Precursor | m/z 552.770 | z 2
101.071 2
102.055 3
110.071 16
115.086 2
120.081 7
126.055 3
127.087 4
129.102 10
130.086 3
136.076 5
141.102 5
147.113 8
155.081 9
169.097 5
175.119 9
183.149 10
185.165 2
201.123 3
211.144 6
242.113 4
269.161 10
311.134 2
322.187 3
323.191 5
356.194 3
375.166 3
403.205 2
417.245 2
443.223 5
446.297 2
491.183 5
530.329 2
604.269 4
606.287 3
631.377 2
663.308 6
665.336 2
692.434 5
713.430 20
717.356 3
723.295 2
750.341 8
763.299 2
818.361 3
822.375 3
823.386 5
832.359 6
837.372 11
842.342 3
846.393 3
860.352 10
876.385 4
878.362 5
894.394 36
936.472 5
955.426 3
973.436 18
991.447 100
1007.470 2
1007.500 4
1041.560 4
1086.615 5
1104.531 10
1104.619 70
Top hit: LPGSSGYSSHL
Est. probability: 99%
Mods: none
Theoretical neutral mass: 1103.5247 Da
Matched intensity: 52%
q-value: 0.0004
Observed mass: 1103.525 Da
Stretches of unproven order: none
Ion assignments: 269.161 y2+ +HL | 356.194 y3+ +S | 443.223 y4+ +S | 606.287 y5+ +Y | 663.308 y6+ +G | 750.341 y7+ +S | 837.372 y8+ +S | 894.394 y9+ +G | 991.447 y10+ +P | 211.144 b2+ +LP | 973.436 b10+ | 876.385 y9-H2O+ | 818.361 b9-H2O+ | 955.426 b10-H2O+ | 183.149 a2+ | 1104.531 precursor+ | 127.087 internal PG-CO | 155.081 internal PG | 242.113 internal PGS | 110.071 immonium H | 136.076 immonium Y

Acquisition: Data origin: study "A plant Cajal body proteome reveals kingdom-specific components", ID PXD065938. Organism of origin: Nicotiana benthamiana. The sample: material: leaf nuclear fractions and isolated Cajal bodies; extract: fluorescence-activated sorted nuclei and particles, crosslink reversed; method: label-free, Orbitrap Exploris 480, top20 HCD; pooled peak list. Cleaved with trypsin. The peak lists were processed by MaxQuant, which moves fragments of known charge to their 1+ m/z.